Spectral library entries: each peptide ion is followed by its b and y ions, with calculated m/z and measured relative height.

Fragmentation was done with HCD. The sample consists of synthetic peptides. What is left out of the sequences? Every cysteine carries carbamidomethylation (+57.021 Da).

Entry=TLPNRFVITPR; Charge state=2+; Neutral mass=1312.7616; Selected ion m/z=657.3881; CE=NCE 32
# M/Z	RA [%]	Annotation
175.119	100	y1+
215.139	28	b2+
272.172	51	y2+
373.219	13	y3+
444.774	7	y7++
486.303	16	y4+
550.322	67	y9++
585.372	21	y5+
606.864	14	y10++
732.440	36	y6+
828.473	32	b7+
941.557	28	b8+
1042.604	27	b9+

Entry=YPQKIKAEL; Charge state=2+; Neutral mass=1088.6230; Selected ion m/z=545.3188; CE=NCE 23
# M/Z	RA [%]	Annotation
132.102	2	y1+
261.123	10	b2+
332.182	5	y3+
389.182	4	b3+
415.261	18	y7++
460.277	8	y4+
463.787	100	y8++
479.771	60	b8++
517.277	6	b4+
573.361	11	y5+
630.361	6	b5+
701.456	14	y6+
758.456	9	b6+
829.514	22	y7+
926.567	8	y8+
958.536	4	b8+

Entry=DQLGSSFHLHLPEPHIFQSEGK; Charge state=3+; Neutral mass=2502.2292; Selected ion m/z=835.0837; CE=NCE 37
# M/Z	RA [%]	Annotation
147.113	24	y1+
204.134	25	y2+
244.093	100	b2+
357.177	5	b3+
420.209	19	y4+
473.243	7	y8++
521.769	13	y9++
548.267	7	y5+
695.336	31	y6+
808.420	14	y7+
848.416	4	b15++
945.479	8	y8+
985.474	5	b9+
1042.521	28	b18++
1042.532	28	y9+
1122.533	8	b10+
1171.574	3	y10+
1235.617	5	b11+
1268.627	22	y11+
1381.711	5	y12+
1461.712	4	b13+
1518.770	6	y13+